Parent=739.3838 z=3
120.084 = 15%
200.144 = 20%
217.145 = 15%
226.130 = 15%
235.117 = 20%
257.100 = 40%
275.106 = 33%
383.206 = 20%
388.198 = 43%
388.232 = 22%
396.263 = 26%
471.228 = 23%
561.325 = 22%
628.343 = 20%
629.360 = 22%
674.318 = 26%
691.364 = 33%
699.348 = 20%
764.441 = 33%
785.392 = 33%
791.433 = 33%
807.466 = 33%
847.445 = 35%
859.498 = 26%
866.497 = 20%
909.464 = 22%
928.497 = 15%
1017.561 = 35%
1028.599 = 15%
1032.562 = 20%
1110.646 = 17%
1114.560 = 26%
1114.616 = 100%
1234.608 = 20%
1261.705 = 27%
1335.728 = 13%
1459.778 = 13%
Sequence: [Acetyl]-TMLLDGGPQFPGLGVGSFGAPR
Assignment confidence: 0.90
Bond coverage: 7 of 21 | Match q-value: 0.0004 | Source protein: Zinc finger protein ZIC 3 (ZIC3, O60481) | Location: 2-23
Peak annotations:
120.084 = 15% (F immonium)
200.144 = 20% (none)
217.145 = 15% (none)
226.130 = 15% (none)
235.117 = 20% (none)
257.100 = 40% (b_2-H2O)
275.106 = 33% (b_2)
383.206 = 20% (y_4-NH3)
388.198 = 43% (b_3)
388.232 = 22% (none)
396.263 = 26% (none)
471.228 = 23% (none)
561.325 = 22% (none)
628.343 = 20% (none)
629.360 = 22% (none)
674.318 = 26% (y_7-NH3)
691.364 = 33% (y_7)
699.348 = 20% (none)
764.441 = 33% (none)
785.392 = 33% (none)
791.433 = 33% (none)
807.466 = 33% (none)
847.445 = 35% (y_9)
859.498 = 26% (none)
866.497 = 20% (none)
909.464 = 22% (none)
928.497 = 15% (none)
1017.561 = 35% (y_11)
1028.599 = 15% (none)
1032.562 = 20% (none)
1110.646 = 17% (none)
1114.560 = 26% (none)
1114.616 = 100% (y_12)
1234.608 = 20% (none)
1261.705 = 27% (y_13)
1335.728 = 13% (none)
1459.778 = 13% (none)

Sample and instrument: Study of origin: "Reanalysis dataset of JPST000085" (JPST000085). The sample derives from Homo sapiens. Deep single-shot proteome profiling of a human induced pluripotent stem cell line using a two-meter monolithic silica C18 capillary column without prefractionation. There are no experimental groups; runs appear to be repeated analyses of three samples. Sample conditions: strain: 585A1 induced pluripotent stem cell line; material: cells. The peptides come from proteins digested with trypsin. Source instrument: TripleTOF 5600.